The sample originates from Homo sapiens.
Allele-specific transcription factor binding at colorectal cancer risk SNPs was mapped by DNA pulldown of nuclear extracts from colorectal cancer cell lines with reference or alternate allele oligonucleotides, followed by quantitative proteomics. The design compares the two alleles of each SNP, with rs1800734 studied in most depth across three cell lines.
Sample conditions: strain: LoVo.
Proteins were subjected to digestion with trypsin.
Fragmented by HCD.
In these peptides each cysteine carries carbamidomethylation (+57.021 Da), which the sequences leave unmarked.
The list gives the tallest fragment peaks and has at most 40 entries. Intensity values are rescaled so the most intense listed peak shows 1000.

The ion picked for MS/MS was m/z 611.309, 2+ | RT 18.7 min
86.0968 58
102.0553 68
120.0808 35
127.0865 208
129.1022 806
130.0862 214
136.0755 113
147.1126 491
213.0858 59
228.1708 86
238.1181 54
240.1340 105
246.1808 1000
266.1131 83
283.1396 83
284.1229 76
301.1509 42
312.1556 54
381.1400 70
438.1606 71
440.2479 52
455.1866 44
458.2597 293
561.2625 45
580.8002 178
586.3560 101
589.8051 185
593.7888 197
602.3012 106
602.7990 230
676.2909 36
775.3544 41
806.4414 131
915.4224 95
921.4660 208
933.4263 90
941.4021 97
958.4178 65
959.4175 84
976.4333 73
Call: [Carbamyl]-EKDGYKPDVK (confidence 99%)
PTMs: carbamylation on the N-terminus
Chemical formula: C53H84N14O19
Intensity explained: 73%
Cleavages seen: 6 of 9
Protein's organism: Homo sapiens
Residues the ladder does not order: E1-K2, G4-Y5, P7-D8
Annotated peaks: 147.1126 y1 | 246.1808 y2 | 458.2597 y4 | 586.3560 y5 | 806.4414 y7 | 921.4660 y8 | 301.1509 b2 | 976.4333 b8 | 129.1022 y1-H2O | 130.0862 y1-NH3 | 228.1708 y2-H2O | 440.2479 y4-H2O | 283.1396 b2-H2O | 284.1229 b2-NH3 | 455.1866 b4-H2O | 958.4178 b8-H2O | 959.4175 b8-NH3 | 602.3012 prec-H2O 2+ | 602.7990 prec-NH3 2+ | 213.0858 int PD | 312.1556 int PDV | 102.0553 imm(E) | 136.0755 imm(Y)